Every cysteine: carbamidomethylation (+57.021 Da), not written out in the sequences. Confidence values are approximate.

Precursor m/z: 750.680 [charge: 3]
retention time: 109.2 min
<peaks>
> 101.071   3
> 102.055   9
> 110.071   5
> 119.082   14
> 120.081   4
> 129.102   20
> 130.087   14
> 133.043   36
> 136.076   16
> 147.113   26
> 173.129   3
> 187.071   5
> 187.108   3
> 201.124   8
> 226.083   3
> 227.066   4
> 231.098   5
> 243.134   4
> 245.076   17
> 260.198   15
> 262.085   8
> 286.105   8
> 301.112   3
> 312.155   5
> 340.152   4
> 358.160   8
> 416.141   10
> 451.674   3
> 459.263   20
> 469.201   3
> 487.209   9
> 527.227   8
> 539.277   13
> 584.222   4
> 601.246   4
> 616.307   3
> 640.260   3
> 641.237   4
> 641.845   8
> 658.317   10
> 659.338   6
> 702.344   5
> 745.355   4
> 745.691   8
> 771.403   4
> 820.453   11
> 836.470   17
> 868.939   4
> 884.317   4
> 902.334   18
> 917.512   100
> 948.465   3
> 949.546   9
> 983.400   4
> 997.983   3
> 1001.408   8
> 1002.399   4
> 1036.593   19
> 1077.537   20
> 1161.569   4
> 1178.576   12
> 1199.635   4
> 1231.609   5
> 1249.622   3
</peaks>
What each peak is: y1 +K (147.113), y2 +I (260.198), y7 (820.453), y8 +P (917.512), y8^2 (459.263), y9 +C (1077.537), y9^2 (539.277), y10 +T (1178.576), y11 +A (1249.622), b2 +ED (245.076), b3 +L (358.160), b4 +E (487.209), b5 +N (601.246), b8 +GED (902.334), b9 +V (1001.408), y1-H2O (129.102), y1-NH3 (130.087), y10-NH3 (1161.569), y11-H2O (1231.609), y11-H2O^2 (616.307), b2-H2O (227.066), b3-H2O (340.152), b4-H2O (469.201), b5-NH3 (584.222), b6-H2O (640.260), b6-NH3 (641.237), b8-H2O (884.317), b9-H2O (983.400), a1 (102.055), int(SL-CO) (173.129), int(GE) (187.071), int(SL) (201.124), int(LE) (243.134), int(TC) (262.085), int(ENG) (301.112), int(NGED) (416.141), C(cam) immonium (133.043)
Leading candidate: EDLENGEDVATCPSCSLIIK
Chance of being right: 99%
Next best: none found
Chemical formula: C92H152N24O37S2 | Calculated mass: 2249.0192 Da | Share of listed intensity explained: 70% | Protein match: Diphthamide biosynthesis protein 3 (DPH3, Q96FX2)

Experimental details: The sample under study is from Homo sapiens. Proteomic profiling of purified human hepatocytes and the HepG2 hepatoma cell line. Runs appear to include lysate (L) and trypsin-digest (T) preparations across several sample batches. Recorded for this sample: method: Q Exactive, LC-MS/MS. Enzymatic digestion was performed using trypsin. Fragmentation by HCD.